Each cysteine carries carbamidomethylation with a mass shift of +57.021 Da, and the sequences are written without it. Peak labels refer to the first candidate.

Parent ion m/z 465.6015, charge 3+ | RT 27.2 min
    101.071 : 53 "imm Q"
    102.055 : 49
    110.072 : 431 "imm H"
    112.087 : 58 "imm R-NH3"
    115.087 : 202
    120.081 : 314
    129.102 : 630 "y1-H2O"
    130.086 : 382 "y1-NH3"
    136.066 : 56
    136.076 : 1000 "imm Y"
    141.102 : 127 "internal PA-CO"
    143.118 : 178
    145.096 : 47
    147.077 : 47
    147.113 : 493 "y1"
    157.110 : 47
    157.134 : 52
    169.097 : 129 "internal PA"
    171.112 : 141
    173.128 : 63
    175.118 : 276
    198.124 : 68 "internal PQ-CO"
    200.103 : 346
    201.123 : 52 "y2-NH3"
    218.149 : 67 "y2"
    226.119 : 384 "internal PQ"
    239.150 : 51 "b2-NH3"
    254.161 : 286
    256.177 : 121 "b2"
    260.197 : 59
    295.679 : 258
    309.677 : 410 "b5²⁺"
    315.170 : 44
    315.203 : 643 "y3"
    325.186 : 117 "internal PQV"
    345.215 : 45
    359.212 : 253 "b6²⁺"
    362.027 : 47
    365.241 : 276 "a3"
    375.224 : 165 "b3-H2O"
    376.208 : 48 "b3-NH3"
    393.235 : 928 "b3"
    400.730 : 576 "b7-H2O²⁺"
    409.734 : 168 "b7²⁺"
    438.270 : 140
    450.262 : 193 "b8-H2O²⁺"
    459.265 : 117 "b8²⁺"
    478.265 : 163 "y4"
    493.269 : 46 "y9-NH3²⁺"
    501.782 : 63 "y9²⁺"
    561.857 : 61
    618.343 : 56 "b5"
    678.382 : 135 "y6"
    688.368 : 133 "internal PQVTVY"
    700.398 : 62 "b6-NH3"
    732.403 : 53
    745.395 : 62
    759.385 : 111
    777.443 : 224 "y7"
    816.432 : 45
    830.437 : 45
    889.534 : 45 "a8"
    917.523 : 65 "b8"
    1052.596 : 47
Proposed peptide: RVHPQVTVYPAK
How sure: 99%
Mods: none | Formula: C64H103N19O16 | Theoretical neutral mass: 1393.7830 Da | Explained intensity: 74% | Bonds covered: 9 of 11 | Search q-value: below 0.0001 | Species: Homo sapiens | Observed mass: 1393.783 Da

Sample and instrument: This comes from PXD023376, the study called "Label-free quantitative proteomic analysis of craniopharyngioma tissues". The sample material stems from Homo sapiens. The sample: material: tumor tissue; clinical group: papillary craniopharyngioma. The digesting enzyme was trypsin. The instrument was Q Exactive Plus, and the fragmentation method was HCD.